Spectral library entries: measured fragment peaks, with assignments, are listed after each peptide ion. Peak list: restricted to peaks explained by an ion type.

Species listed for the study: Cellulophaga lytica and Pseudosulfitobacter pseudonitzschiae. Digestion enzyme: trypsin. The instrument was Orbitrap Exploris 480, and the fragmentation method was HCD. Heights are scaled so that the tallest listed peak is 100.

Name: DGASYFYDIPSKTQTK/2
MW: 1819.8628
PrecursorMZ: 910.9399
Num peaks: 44
129.102 4 y1-H2O
136.076 5 imm(Y)
147.113 3 y1
173.056 6 b2
216.097 4 a3
223.108 4 internal-SY-CO
226.082 3 b3-H2O
244.093 20 b3
248.161 7 y2
251.102 3 internal-SY
283.144 4 internal-YF-CO
311.138 4 internal-YF
313.115 15 b4-H2O
313.185 7 internal-PSK
331.125 13 b4
376.218 4 y3
398.169 3 internal-SYF
426.164 8 internal-FYD
466.192 4 a5
476.178 17 b5-H2O
477.264 13 y4
494.190 7 b5
589.226 4 internal-YFYD
605.361 4 y5
613.259 3 a6
623.246 9 b6-H2O
641.259 11 b6
643.344 6 internal-PSKTQT
664.351 9 y11^2+
692.387 4 y6
745.879 10 y12^2+
771.437 6 y7-H2O
772.423 3 y7-NH3
786.311 3 b7-H2O
789.447 100 y7
804.319 4 b7
853.427 4 y15^2+
901.930 6 parent-H2O^2+
999.545 3 y9-H2O
1014.425 3 b9-H2O
1017.560 30 y9
1180.622 45 y10
1327.692 36 y11
1490.745 7 y12
Posterior probability: 99%

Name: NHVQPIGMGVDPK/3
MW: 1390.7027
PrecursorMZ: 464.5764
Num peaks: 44
101.071 4 imm(Q)
101.107 1 imm(K)
104.053 10 imm(M)
110.071 3 imm(H)
129.102 14 y1-H2O
130.087 2 y1-NH3
147.113 10 y1
157.097 2 internal-GV
161.074 4 internal-GM-CO
183.149 24 internal-PI-CO
189.069 3 internal-GM
211.144 2 internal-PI
226.155 9 y2-H2O
235.082 3 b2-NH3
240.121 8 b4^2+
244.166 75 y2
246.091 3 internal-GMG
252.109 17 b2
268.165 2 internal-PIG
272.124 4 internal-GVD
288.649 5 b5^2+
333.166 2 b3-H2O
334.152 2 b3-NH3
351.178 22 b3
359.193 6 y3
365.192 2 b7-NH3^2+
373.702 2 b7^2+
403.164 2 internal-MGVD
451.243 3 a4
462.210 8 b4-NH3
479.236 100 b4
515.282 20 y5
558.284 1 b5-H2O
559.263 2 b5-NH3
576.290 8 b5
646.322 5 y6
661.382 1 a6
671.362 2 b6-H2O
689.377 3 b6
703.345 49 y7
729.372 1 b7-NH3
746.395 9 b7
816.423 1 y8
934.461 2 b9
Posterior probability: 99%

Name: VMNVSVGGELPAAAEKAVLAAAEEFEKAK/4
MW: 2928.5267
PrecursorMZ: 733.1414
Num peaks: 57
102.055 2 imm(E)
104.053 3 imm(M)
115.050 4 internal-GG
129.102 4 y1-H2O
147.113 2 y1
159.113 17 internal-VS-CO
169.097 3 internal-PA
186.124 18 internal-NV-CO
187.108 9 internal-VS
203.121 25 a2
214.119 13 internal-NV
231.117 15 b2
240.134 2 internal-PAA
244.093 14 internal-GGE
246.091 8 internal-MN
283.139 7 internal-NVS-H2O
301.152 4 internal-NVS
311.172 3 internal-PAAA
329.182 4 internal-AEK
345.159 33 b3
346.243 2 y3
357.176 7 internal-GGEL
416.233 9 a4
428.253 3 internal-EKAV
444.227 9 b4
513.248 5 b5-H2O
531.261 5 b5
547.279 2 y10^2+
568.308 4 internal-PAAAEK
612.324 4 b6-H2O
622.355 3 y5
648.688 19 y19^3+
686.378 3 y20^3+
751.402 4 y6
767.413 11 y23^3+
800.427 4 y24^3+
817.438 2 y15^2+
829.457 5 y25^3+
852.965 5 y16^2+
873.424 2 b9
880.441 6 y7
888.478 6 y17^2+
924.005 6 y18^2+
951.478 9 y8
964.020 3 y19-NH3^2+
972.527 100 y19^2+
1022.513 10 y9
1029.074 13 y20^2+
1093.570 12 y10
1122.102 7 y22^2+
1150.613 40 y23^2+
1200.148 6 y24^2+
1206.644 9 y11
1207.619 5 b13-H2O
1243.645 8 y25^2+
1305.701 3 y12
1376.749 3 y13
Posterior probability: 99%

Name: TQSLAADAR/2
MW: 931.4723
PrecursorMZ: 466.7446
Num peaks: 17
101.072 2 imm(Q)
129.113 3 imm(R)
175.119 14 y1
212.102 3 b2-H2O
213.087 2 b2-NH3
229.131 3 y2-NH3
230.113 27 b2
246.156 42 y2
299.135 7 b3-H2O
317.147 6 b3
361.184 5 y3
407.214 3 y8-H2O^2+
432.222 13 y4
501.272 3 b5
503.260 30 y5
703.374 100 y7
814.409 8 y8-NH3
Posterior probability: 99%

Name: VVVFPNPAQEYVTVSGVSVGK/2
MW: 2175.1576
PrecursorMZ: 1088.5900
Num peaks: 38
120.081 11 imm(F)
129.102 18 y1-H2O
171.150 19 a2
199.144 78 b2
204.135 14 y2
212.103 34 internal-PN
219.150 24 internal-VF-CO
247.144 10 internal-VF
297.157 9 internal-PAQ
298.213 100 b3
303.204 9 y3
346.213 16 internal-VVF
359.172 10 internal-FPN
380.192 11 internal-PNPA
390.236 29 y4
417.287 12 a4
445.282 11 b4
508.257 7 internal-PNPAQ
546.322 17 y6
633.359 37 y7
637.293 6 internal-PNPAQE
656.369 6 b6
688.329 9 internal-PAQEYV
732.431 14 y8
760.904 31 y15^2+
833.465 35 y9
866.451 75 y17^2+
866.952 88 y17^2+ iso1
932.541 22 y10
939.989 53 y18^2+
940.489 68 y18^2+ iso1
1095.608 17 y11
1224.651 18 y12
1352.726 10 y13
1423.742 7 y14
1520.785 39 y15
1634.855 10 y16
1731.909 39 y17
Posterior probability: 99%

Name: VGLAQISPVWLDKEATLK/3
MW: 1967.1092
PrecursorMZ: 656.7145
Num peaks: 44
101.071 5 imm(Q)
129.102 15 a2
130.086 4 y1-NH3
143.118 7 internal-GL-CO
147.113 11 y1
157.097 10 b2
157.133 7 internal-LA-CO
159.092 6 imm(W)
169.133 10 internal-PV-CO
171.113 9 internal-GL
185.129 5 internal-LA
197.129 10 internal-PV
200.103 19 internal-AQ
214.156 6 internal-QI-CO
242.151 11 internal-QI
270.181 22 b3
284.160 6 internal-SPV
313.187 9 internal-LAQ
313.226 4 a4
341.221 7 b4
361.245 4 y3
370.210 6 internal-GLAQ
432.283 4 y4
469.278 5 b5
552.312 10 y9^2+
561.318 3 y5
601.848 3 y10^2+
650.370 42 y11^2+
689.418 6 y6
693.885 57 y12^2+
750.430 29 y13^2+
804.449 17 y7
805.947 28 y14-NH3^2+
814.453 14 y14^2+
849.975 28 y15^2+
897.505 100 y16-H2O^2+
906.509 4 y16^2+
917.531 19 y8
935.020 13 y17^2+
1103.607 21 y9
1202.673 4 y10
1299.731 27 y11
1386.762 17 y12
1499.861 3 y13
Posterior probability: 99%